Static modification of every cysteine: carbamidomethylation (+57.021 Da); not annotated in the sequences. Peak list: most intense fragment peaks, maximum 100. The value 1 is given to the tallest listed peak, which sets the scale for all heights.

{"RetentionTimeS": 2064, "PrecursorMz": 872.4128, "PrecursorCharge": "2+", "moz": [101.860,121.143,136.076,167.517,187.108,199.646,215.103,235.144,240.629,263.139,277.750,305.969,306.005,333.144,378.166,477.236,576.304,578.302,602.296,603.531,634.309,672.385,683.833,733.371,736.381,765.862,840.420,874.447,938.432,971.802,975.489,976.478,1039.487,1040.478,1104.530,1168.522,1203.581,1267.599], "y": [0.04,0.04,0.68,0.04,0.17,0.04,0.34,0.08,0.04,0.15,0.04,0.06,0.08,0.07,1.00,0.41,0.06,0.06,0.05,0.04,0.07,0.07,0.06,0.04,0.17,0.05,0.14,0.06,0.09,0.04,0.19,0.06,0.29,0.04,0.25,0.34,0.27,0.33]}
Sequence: DVYVVETSDSAAGM[Oxidation]RK
Reliability: 99%
Modified residues: oxidation on M14 | Error: -2.0 ppm | Explained intensity: 82% | Backbone bonds with an ion: 8 of 15 | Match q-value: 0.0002 | Observed mass: 1742.811 Da
Assignments:
mz,ion
136.08,immonium Y
187.11,a_2
215.10,b_2
235.14,internal VY-CO
263.14,internal VY
378.17,b_3
477.24,b_4
576.30,b_5
578.30,y_5
634.31,y_12 2+
672.39,y_7-CH4SO
683.83,y_13 2+
736.38,y_7
840.42,precursor-CH4SO 2+
938.43,y_9
975.49,y_10-CH4SO
1039.49,y_10
1104.53,y_11-CH4SO
1168.52,y_11
1267.60,y_12

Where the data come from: organism=Clostridioides difficile 630. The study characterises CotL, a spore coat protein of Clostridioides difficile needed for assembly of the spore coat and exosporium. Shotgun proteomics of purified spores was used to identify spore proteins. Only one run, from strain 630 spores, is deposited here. The sample: strain: 630; material: spores; extract: total spore proteins, urea 8 M. Digestion protease: trypsin. Fragment spectra were generated by HCD and measured on Q Exactive HF.